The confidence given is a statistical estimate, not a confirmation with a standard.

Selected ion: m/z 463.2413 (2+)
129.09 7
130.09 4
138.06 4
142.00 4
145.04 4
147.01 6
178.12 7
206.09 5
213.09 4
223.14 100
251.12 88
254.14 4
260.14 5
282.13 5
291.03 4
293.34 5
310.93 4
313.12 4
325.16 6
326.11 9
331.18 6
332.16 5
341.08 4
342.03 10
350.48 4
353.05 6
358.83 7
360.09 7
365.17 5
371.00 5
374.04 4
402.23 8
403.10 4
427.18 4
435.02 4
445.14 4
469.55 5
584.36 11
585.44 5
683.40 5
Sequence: none found
Measured neutral mass: 924.468 Da

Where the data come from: The sample was sourced from Mus musculus. The mass spectrometer was Orbitrap Fusion Lumos. Expect fragment mass errors of up to 0.5 m/z.